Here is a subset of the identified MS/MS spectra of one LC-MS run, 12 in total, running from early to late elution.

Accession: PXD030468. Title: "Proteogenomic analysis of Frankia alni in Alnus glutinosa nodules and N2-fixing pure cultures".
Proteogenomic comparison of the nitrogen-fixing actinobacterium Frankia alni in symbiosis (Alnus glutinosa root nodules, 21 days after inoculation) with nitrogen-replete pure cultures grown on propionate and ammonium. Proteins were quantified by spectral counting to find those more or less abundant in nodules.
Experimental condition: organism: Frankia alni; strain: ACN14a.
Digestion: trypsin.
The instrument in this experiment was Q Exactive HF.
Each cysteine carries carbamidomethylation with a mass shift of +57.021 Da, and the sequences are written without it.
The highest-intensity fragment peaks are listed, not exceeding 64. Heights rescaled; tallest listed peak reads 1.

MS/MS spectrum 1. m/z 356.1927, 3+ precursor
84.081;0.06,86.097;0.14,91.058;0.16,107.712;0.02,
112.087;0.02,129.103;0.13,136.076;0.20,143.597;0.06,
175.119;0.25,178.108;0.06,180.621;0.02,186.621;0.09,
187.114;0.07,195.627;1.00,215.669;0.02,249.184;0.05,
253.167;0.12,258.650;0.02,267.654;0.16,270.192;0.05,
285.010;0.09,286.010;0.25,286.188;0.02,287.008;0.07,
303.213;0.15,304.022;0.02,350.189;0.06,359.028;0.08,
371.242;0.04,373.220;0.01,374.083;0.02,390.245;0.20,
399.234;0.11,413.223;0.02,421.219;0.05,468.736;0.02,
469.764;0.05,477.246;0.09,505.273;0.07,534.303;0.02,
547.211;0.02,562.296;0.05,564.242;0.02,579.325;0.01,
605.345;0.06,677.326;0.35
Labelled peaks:
mz,ion
84.08,imm K-17
86.10,imm L/I
112.09,imm R-17
136.08,imm Y
143.60,y2-17^2
175.12,y1
186.62,y3-18^2
187.11,y3-17^2
195.63,y3^2
253.17,b2-17
270.19,b2
286.19,y2-17
303.21,y2
350.19,precursor-18^3
371.24,a3
373.22,y3-17
390.25,y3
399.23,b3
468.74,y7-17^2
477.25,y7^2
505.27,y4
534.30,a4
562.30,b4
564.24,int(REYD)
677.33,b5
Peptide call: IREYDSKR
Reliability: 0.99
Bond coverage: 7 of 7

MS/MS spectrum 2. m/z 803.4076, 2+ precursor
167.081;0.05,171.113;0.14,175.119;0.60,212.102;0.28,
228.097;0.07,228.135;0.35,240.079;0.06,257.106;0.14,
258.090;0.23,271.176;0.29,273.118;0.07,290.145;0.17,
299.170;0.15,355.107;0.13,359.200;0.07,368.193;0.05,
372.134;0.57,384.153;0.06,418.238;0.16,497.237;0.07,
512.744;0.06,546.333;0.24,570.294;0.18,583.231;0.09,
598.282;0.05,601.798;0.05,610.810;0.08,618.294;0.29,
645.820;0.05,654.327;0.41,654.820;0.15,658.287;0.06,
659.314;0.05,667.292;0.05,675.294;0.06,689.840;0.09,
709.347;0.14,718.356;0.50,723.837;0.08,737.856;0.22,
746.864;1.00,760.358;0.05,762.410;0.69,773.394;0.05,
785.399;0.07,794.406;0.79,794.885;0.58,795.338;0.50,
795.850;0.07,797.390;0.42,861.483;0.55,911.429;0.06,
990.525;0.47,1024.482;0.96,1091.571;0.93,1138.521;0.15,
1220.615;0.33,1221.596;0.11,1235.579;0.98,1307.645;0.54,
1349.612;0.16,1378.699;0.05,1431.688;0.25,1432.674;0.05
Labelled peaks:
mz,ion
171.11,b2
175.12,y1
228.14,b3
271.18,a4
273.12,y2-17
290.15,y2
299.17,b4
368.19,b5-18
418.24,y3
497.24,b6-18
546.33,y4
598.28,b7-18
601.80,y10-18^2
610.81,y10^2
645.82,y11-17^2
654.33,y11^2
689.84,y12^2
709.35,y13-18^2
718.36,y13^2
737.86,y14-18^2
746.86,y14^2
762.41,y6
794.41,precursor-18^2
794.89,precursor-17^2
861.48,y7
990.53,y8
1091.57,y9
1220.62,y10
1307.65,y11
1378.70,y12
1431.69,b14
Peptide call: IGGASETEVSEKKDR
Reliability: 0.99
Bond coverage: 13 of 14

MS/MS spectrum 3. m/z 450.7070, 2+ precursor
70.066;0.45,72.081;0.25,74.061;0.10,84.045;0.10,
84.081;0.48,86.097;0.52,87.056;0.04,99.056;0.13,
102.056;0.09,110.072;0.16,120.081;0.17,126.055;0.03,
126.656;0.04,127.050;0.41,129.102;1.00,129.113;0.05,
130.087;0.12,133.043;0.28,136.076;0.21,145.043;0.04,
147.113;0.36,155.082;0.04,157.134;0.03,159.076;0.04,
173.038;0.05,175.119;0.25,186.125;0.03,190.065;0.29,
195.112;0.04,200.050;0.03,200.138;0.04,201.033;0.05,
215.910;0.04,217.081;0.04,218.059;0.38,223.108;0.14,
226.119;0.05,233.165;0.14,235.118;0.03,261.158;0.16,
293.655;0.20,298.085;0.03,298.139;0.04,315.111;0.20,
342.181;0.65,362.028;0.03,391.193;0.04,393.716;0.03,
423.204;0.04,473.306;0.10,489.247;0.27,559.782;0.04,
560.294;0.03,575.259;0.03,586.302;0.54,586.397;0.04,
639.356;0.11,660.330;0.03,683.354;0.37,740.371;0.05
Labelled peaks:
mz,ion
70.07,imm P
84.08,imm K-17
87.06,imm N
129.10,y1-18
130.09,y1-17
133.04,a1
147.11,y1
155.08,int(GP)
190.07,a2
195.11,int(PP)
200.05,b2-18
218.06,b2
261.16,y2
293.66,y5^2
315.11,b3
342.18,y6^2
423.20,int(PPPM)
489.25,y4
586.30,y5
683.35,y6
740.37,y7
Peptide call: CGPPPMNK
Reliability: 0.99
Bond coverage: 6 of 7

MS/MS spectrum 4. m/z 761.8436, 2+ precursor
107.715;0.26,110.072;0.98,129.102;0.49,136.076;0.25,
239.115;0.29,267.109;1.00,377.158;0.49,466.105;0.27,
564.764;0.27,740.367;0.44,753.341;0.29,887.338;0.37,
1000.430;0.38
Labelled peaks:
mz,ion
110.07,imm H
129.10,y1-18
136.08,imm Y
239.12,a2
267.11,b2
377.16,b3-18
564.76,y10^2
753.34,precursor-17^2
887.34,y8
1000.43,y9
Peptide call: HEQKLDCGGGYMK
Reliability: 0.90
Bond coverage: 4 of 12

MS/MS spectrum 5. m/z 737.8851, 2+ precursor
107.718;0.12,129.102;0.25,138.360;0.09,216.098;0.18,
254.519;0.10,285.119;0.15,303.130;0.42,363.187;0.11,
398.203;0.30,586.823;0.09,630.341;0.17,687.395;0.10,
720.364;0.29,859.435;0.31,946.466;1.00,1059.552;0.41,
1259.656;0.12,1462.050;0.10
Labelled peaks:
mz,ion
216.10,b2
285.12,b3-18
303.13,b3
398.20,b4-18
586.82,y12^2
630.34,y13^2
687.40,y7
859.44,y9
946.47,y10
1059.55,y11
1259.66,y13
Peptide call: TNSLISGDNKGAAAR
Reliability: 0.90
Bond coverage: 6 of 14

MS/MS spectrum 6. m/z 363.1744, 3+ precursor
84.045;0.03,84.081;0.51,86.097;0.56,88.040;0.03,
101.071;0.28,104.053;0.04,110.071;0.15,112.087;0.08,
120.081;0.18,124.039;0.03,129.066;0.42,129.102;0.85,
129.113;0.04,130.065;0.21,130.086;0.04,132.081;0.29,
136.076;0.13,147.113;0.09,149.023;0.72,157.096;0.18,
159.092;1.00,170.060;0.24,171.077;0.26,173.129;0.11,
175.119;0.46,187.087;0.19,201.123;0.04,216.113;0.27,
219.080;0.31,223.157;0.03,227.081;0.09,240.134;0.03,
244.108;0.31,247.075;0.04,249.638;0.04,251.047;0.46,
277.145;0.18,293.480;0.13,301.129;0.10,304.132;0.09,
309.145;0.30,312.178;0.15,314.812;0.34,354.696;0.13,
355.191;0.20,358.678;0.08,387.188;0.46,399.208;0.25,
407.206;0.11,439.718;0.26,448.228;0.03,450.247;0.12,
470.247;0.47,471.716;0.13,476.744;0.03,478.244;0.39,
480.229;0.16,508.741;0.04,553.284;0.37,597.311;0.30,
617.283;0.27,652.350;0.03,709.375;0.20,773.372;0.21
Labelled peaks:
mz,ion
101.07,a2
104.05,imm M
110.07,imm H
112.09,imm R-17
129.07,b2
129.11,imm R
159.09,imm W
175.12,y1
277.15,y5-64^2
301.13,int(GWG)
304.13,int(GVM[+15.9949])
309.15,y5^2
312.18,y2
355.19,y7-64^2
358.68,y6^2
387.19,y7^2
399.21,y3
448.23,y8-64^2
470.25,y4
471.72,y8-17^2
476.74,y9-64^2
480.23,y8^2
508.74,y9^2
553.28,y5-64
617.28,y5
652.35,y6-64
709.38,y7-64
773.37,y7
Peptide call: AGWGVM[+15.9949]ASHR
Reliability: 0.99
Bond coverage: 9 of 9

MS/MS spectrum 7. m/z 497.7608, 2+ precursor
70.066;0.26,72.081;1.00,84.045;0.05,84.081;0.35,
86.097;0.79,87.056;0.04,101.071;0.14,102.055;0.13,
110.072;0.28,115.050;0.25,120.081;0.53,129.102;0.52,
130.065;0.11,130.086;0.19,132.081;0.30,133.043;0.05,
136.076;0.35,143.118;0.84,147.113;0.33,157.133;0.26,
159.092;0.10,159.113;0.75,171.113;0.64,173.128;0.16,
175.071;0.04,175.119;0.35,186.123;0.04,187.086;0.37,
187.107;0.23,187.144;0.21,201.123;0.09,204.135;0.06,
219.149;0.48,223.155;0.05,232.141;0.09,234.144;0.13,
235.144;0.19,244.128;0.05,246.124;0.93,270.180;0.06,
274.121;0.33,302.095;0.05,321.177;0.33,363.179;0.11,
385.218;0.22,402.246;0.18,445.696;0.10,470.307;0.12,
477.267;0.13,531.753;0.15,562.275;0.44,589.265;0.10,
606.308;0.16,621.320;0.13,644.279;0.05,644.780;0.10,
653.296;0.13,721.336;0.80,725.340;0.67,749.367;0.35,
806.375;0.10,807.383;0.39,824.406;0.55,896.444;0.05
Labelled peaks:
mz,ion
72.08,imm V
84.05,imm Q-17
101.07,imm Q
133.04,imm C(cam)
136.08,imm Y
143.12,a2
171.11,b2
175.12,y1
270.18,b3
385.22,y3-17
402.25,y3
562.28,y4
721.34,b6
725.34,y5
807.38,y6-17
824.41,y6
Peptide call: AVVYCQVR
Reliability: 0.98
Bond coverage: 6 of 7

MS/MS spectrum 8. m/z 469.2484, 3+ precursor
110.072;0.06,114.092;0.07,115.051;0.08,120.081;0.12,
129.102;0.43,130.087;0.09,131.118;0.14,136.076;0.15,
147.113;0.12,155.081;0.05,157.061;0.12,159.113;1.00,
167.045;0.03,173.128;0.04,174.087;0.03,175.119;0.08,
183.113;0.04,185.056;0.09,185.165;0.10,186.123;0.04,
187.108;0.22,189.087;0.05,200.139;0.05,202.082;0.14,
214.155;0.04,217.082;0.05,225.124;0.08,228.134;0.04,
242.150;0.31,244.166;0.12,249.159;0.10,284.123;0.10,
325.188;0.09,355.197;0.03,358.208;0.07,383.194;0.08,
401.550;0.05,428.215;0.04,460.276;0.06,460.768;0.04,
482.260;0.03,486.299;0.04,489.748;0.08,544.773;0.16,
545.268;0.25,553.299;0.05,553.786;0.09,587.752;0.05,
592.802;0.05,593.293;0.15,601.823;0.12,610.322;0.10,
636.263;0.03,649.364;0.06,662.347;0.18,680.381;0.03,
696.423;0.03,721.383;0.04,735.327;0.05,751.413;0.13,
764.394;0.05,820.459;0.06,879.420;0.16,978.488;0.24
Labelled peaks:
mz,ion
129.10,y1-18
130.09,y1-17
136.08,imm Y
147.11,y1
159.11,a2
187.11,b2
200.14,int(QV-28)
214.16,int(IQ-28)
228.13,int(QV)
242.15,int(IQ)
244.17,y2
325.19,y5^2
358.21,y3
486.30,y4
489.75,y8^2
544.77,y9-18^2
545.27,y9-17^2
610.32,y10^2
649.36,y5
764.39,y6
879.42,y7
978.49,y8
Peptide call: SVIQVDDYKNPK
Reliability: 0.95
Bond coverage: 9 of 11

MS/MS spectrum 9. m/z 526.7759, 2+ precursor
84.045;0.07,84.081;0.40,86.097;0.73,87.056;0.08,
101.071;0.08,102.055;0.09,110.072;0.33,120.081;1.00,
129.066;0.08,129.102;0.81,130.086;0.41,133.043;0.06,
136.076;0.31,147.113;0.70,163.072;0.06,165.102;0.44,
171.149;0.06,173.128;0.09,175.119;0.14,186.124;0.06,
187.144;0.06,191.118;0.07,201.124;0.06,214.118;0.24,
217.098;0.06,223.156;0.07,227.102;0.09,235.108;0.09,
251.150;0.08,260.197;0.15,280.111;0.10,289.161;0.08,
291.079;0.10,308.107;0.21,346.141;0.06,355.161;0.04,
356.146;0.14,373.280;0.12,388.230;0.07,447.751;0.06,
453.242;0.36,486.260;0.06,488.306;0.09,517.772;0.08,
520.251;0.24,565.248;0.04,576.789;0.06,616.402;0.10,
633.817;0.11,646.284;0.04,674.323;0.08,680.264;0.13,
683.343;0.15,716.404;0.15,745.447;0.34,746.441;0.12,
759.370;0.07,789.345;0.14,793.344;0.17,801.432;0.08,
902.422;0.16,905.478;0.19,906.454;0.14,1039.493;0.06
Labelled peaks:
mz,ion
84.05,imm E-18
84.08,imm K-17
86.10,imm L/I
102.06,imm E
120.08,imm F
129.10,y1-18
130.09,y1-17
133.04,imm C(cam)
147.11,y1
260.20,y2
280.11,a2
308.11,b2
373.28,y3
453.24,y7^2
488.31,y4
517.77,precursor-18^2
565.25,b4
616.40,y5
680.26,b5
745.45,y6
793.34,b6
905.48,y7
Peptide call: FCEKDLLK
Reliability: 0.99
Bond coverage: 7 of 7
Further peaks fit a co-eluting peptide: GGVLNVHLDEQNQR [z=3] - y1 175.12, b3 214.12, y5 674.32, y6 789.35, y8 1039.49

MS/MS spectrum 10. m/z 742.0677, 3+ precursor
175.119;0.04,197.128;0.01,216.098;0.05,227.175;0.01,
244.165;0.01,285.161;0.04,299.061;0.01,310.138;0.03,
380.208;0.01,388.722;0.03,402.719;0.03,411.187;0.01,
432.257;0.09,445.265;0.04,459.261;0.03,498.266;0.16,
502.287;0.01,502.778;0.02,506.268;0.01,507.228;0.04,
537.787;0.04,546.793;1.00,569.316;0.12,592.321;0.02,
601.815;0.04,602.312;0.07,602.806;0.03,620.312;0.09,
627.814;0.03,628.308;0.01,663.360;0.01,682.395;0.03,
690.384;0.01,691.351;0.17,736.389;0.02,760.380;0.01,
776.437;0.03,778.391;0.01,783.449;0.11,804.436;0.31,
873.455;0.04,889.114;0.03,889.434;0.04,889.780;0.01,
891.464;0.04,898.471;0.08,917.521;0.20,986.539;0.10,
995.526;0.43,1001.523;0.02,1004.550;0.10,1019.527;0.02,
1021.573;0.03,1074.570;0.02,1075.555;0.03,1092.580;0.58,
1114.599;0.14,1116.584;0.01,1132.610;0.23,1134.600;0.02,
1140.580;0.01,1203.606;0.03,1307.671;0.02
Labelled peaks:
mz,ion
175.12,y1
216.10,int(SQ)
227.18,int(IL)
285.16,y5^2
310.14,int(PPD)
402.72,b9^2
411.19,int(PPDT)
432.26,y4
459.26,b10^2
498.27,y9^2
502.78,b11^2
507.23,b6
537.79,y10-18^2
546.79,y10^2
569.32,y5
592.32,a7
601.82,y11-18^2
602.31,b7-18
620.31,b7
663.36,a8
682.40,y6
691.35,b8
736.39,precursor-17^3
776.44,a9
783.45,y7
804.44,b9
898.47,y8
917.52,b10
986.54,b11-18
995.53,y9
1004.55,b11
1074.57,y10-18
1075.56,y10-17
1092.58,y10
1114.60,b12-18
1132.61,b12
1203.61,y11-17
1307.67,y12
Peptide call: GGGPTHLAILSQPPDTIHGSLR
Reliability: 0.99
Bond coverage: 14 of 21

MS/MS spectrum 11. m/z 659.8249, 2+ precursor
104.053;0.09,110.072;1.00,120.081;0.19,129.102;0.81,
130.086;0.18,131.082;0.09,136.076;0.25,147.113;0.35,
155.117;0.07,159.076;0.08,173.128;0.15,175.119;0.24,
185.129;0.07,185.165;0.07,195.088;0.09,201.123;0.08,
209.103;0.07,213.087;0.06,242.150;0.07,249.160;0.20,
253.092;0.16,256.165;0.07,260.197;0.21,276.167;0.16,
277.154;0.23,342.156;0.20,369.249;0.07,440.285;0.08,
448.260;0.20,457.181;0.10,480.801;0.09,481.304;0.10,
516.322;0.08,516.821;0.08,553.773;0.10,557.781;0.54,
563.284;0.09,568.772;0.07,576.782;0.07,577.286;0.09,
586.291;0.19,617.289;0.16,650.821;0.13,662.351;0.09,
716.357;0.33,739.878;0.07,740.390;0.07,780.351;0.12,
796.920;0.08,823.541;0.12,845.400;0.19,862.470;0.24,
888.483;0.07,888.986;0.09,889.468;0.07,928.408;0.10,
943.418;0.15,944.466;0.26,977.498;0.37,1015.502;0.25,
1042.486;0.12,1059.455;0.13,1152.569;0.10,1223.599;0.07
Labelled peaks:
mz,ion
104.05,imm M
110.07,imm H
120.08,imm F
129.10,y1-18
130.09,y1-17
147.11,y1
173.13,int(SL-28)
195.09,int(GH)
201.12,int(SL)
253.09,int(HD)
260.20,y2
342.16,b3
448.26,y4
457.18,b4
557.78,y10^2
563.28,y5
577.29,y11-18^2
586.29,y11^2
650.82,precursor-18^2
662.35,y6
862.47,y8
928.41,b9
977.50,y9
1059.46,b10
Peptide call: FGHDSLVDGMLK
Reliability: 0.99
Bond coverage: 10 of 11

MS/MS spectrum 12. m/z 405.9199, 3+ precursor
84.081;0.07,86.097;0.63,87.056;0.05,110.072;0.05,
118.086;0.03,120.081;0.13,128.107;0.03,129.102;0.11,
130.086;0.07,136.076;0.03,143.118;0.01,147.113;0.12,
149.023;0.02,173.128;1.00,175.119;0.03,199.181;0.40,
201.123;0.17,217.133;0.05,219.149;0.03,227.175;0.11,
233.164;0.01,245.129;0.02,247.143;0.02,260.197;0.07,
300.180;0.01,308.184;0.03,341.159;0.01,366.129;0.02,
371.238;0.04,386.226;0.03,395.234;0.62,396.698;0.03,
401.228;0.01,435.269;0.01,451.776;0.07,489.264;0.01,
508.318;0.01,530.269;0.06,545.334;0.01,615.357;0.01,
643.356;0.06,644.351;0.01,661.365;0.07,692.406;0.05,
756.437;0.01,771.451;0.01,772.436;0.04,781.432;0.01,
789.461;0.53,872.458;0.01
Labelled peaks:
mz,ion
84.08,imm K-17
86.10,imm L/I
120.08,imm F
129.10,y1-18
130.09,y1-17
147.11,y1
173.13,a2
199.18,int(LL-28)
201.12,b2
217.13,int(PF-28)
227.18,int(LL)
245.13,int(PF)
260.20,y2
386.23,y6-18^2
395.23,y6^2
401.23,int(PFR)
451.78,y7^2
508.32,y8^2
530.27,int(PFRE)
643.36,int(PFREI)
692.41,y5
771.45,y6-18
772.44,y6-17
789.46,y6
Peptide call: SLLIPFREIK
Reliability: 0.99
Bond coverage: 6 of 9